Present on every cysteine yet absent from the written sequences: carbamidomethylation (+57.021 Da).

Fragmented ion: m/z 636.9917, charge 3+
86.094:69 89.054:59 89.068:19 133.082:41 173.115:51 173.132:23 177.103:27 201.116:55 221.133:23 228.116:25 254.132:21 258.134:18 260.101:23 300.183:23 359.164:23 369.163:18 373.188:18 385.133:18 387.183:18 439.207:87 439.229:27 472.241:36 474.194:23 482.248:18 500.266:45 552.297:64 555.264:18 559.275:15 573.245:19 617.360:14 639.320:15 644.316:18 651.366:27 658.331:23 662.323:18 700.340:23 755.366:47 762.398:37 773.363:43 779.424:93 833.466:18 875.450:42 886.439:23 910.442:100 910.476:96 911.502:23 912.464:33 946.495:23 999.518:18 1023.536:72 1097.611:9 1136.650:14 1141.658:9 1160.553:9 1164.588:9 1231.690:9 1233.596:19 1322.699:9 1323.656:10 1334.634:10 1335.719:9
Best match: SIVAESGELIMQVLYEK [near certain, 99%]
Calculated monoisotopic mass: 1907.9914 Da
Mass error: -20.0 ppm
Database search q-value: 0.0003
Taxon: Helicobacter pylori
Residues whose order the peaks leave open: I2-V3, A4-E5, Y15-K17
Explained peaks: 439.207: y3, 552.297: y4, 651.366: y5, 779.424: y6, 910.476: y7, 1023.536: y8, 1136.650: y9, 1322.699: y11, 911.502: y16²⁺, 300.183: b3, 500.266: b5, 644.316: b7, 773.363: b8, 886.439: b9, 999.518: b10, 762.398: y6-NH3, 482.248: b5-H2O, 755.366: b8-H2O, 373.188: internal IMQ, 387.183: internal VAES, 86.094: immonium L/I

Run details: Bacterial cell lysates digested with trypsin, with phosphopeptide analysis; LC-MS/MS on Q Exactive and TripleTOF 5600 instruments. Recorded for this sample: organism: Helicobacter pylori. Digest: trypsin.